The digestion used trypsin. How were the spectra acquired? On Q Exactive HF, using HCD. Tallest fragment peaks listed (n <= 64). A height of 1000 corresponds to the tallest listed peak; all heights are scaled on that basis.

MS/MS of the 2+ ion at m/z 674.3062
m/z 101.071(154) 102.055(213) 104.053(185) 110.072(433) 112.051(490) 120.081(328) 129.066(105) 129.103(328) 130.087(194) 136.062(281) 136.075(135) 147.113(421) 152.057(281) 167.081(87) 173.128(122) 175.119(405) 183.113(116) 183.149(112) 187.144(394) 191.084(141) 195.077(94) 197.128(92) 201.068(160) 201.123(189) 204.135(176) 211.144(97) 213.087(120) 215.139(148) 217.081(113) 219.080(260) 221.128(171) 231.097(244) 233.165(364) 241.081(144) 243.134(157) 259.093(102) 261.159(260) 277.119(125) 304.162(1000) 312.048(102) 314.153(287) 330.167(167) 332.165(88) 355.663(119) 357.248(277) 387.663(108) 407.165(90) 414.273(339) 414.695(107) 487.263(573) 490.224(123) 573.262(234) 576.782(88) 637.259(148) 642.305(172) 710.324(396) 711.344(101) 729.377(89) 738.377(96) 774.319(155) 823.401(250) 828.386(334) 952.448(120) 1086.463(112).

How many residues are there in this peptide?
11 residues long.

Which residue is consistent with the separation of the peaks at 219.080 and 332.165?
The residue mass of leucine or isoleucine (L/I) is 113.084, which matches the gap of 113.085.

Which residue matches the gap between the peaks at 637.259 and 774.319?
Subtraction gives 137.060, which matches the residue mass of histidine (H) (137.059).

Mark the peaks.
175.119 [y1+]; 304.162 [y2+]; 490.224 [y4+]; 637.259 [y5+]; 774.319 [y6+]; 387.663 [y6++]; 219.080 [b2+]; 332.165 [b3+]; 711.344 [b6+]; 573.262 [y5-CH4SO+]; 710.324 [y6-CH4SO+]; 355.663 [y6-CH4SO++]; 823.401 [y7-CH4SO+]; 952.448 [y8-CH4SO+]; 201.068 [b2-H2O+]; 314.153 [b3-H2O+]; 191.084 [a2+]; 642.305 [prec-CH4SO++]; 330.167 [internal SLE]; 102.055 [immonium E]; 104.053 [immonium M]; 110.072 [immonium H]

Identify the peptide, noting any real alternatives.
MSLELHM(+15.99)ADER - 0.99

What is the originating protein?
NADH dehydrogenase [ubiquinone] 1 beta subcomplex subunit 6 (ndub-6, Q23597, Caenorhabditis elegans), residues 41 to 51.

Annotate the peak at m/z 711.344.
The peak at m/z 711.344 is the ion b6+, which here means the first 6 residues (MSLELH), charge 1+.

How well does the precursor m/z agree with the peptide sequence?
Compared with the calculated m/z (674.3052), the error amounts to +1.5 ppm.

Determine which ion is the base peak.
m/z 304.162 corresponds to y2+, i.e. the last 2 residues (ER), charge 1+.